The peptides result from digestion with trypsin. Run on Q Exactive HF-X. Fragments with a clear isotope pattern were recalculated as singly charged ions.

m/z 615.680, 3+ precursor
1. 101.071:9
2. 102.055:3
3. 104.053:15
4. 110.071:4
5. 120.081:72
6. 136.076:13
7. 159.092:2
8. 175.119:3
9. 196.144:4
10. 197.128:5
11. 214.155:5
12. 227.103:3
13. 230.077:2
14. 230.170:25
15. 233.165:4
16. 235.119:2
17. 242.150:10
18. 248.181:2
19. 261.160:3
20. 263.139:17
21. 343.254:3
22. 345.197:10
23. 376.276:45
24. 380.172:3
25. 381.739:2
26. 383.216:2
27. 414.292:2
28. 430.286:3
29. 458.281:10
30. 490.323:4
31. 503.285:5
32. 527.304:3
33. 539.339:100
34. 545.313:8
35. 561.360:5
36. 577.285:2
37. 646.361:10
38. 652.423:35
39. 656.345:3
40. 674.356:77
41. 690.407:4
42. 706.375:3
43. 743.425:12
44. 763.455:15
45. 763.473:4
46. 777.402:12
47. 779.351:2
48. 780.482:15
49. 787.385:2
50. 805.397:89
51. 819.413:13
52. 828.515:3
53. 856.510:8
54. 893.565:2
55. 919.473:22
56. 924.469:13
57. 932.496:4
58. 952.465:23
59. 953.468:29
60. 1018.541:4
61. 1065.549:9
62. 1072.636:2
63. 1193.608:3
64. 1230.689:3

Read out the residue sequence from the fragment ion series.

The precursor at m/z 615.680 with charge 3+ has a neutral mass of 1844.018 Da.

The y ladder begins at 19.018 (water plus a proton) and is read from the C-terminus:
y1 376.276: +357.258 = K(+229.16)
y2 539.339: +163.063 = Y
y3 652.423: +113.084 = L/I
y4 780.482: +128.059 = Q
y5 893.565: +113.083 = L/I
The whole peptide (MH+) lies 951.46 above the last y ion, matching an open gap

Here is the b series, read from the N-terminus and starting from a proton (1.007):
b1 345.197: +344.190 = D with the terminal +229.16
b2 458.281: +113.084 = L/I
b3 545.313: +87.032 = S
b4 674.356: +129.043 = E
b5 805.397: +131.041 = M
b6 952.465: +147.068 = F
b7 1065.549: +113.084 = L/I
b8 1193.608: +128.059 = Q
Going from the last b ion to the whole peptide (MH+ minus water): 633.41 = an open gap

The peptide [TMT6plex]-DISEMFLQIYK[TMT6plex] is the match, with a theoretical mass of 1844.016 Da. Telling L from I takes more than these masses.

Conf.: 99%
Identified fragments: 376.276 (y1), 539.339 (y2), 652.423 (y3), 780.482 (y4), 893.565 (y5), 345.197 (b1), 458.281 (b2), 545.313 (b3), 674.356 (b4), 805.397 (b5), 952.465 (b6), 1065.549 (b7), 1193.608 (b8), 763.455 (y4-NH3), 527.304 (b3-H2O), 656.345 (b4-H2O), 787.385 (b5-H2O), 430.286 (a2), 646.361 (a4), 777.402 (a5), 924.469 (a6), 214.155 (internal-LQ-CO), 233.165 (internal-FL-CO), 242.150 (internal-LQ), 261.160 (internal-FL), 101.071 (imm Q), 102.055 (imm E), 104.053 (imm M), 120.081 (imm F), 136.076 (imm Y), 230.170 (intact tag)